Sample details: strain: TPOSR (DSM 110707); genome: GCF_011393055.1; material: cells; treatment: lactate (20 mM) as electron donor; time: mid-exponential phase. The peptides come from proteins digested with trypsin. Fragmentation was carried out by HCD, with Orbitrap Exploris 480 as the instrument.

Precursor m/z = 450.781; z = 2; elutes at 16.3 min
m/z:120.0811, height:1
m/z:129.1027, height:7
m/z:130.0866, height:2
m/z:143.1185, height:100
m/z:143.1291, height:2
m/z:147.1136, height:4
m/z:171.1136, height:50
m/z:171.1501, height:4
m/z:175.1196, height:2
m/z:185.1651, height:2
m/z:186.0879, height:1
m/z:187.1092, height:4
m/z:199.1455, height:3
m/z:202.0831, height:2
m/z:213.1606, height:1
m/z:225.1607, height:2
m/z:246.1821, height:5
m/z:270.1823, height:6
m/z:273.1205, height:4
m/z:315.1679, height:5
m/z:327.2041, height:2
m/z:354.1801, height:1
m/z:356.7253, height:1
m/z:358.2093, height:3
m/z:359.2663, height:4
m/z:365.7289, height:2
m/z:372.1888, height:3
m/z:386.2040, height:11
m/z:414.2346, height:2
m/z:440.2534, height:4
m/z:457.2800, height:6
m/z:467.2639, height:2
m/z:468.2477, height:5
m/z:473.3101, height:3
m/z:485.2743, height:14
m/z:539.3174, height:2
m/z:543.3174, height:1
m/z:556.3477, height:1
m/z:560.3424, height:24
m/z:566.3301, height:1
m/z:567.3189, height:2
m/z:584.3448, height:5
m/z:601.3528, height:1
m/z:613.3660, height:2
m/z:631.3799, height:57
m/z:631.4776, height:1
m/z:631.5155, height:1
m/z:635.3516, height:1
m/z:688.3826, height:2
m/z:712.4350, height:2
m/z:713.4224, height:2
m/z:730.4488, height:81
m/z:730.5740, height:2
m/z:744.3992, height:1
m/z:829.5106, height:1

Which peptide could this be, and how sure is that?
AVVASNLVK (confidence 99%)

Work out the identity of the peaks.
147.1136 y1, 246.1821 y2, 359.2663 y3, 473.3101 y4, 560.3424 y5, 631.3799 y6, 730.4488 y7, 365.7289 y7 2+, 829.5106 y8, 171.1136 b2, 270.1823 b3, 129.1027 y1-H2O, 130.0866 y1-NH3, 543.3174 y5-NH3, 613.3660 y6-H2O, 712.4350 y7-H2O, 713.4224 y7-NH3, 356.7253 y7-H2O 2+, 143.1185 a2, 171.1501 VV-CO internal, 185.1651 LV-CO internal, 199.1455 VV internal, 202.0831 SN internal, 213.1606 LV internal, 273.1205 ASN internal, 315.1679 SNL internal, 327.2041 NLV internal, 372.1888 VASN internal, 386.2040 ASNL internal, 414.2346 SNLV internal

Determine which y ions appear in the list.
y1, y2, y3, y4, y5, y6, y7 and y8.

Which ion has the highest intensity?
m/z 143.1185: a2, the first 2 residues (AV), charge 1+, minus CO.

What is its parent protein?
Arginine biosynthesis bifunctional protein ArgJ (argJ, A0A1M6J1Z7, Desulfofundulus thermosubterraneus), residues 302 to 310.

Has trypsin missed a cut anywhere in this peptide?
None present.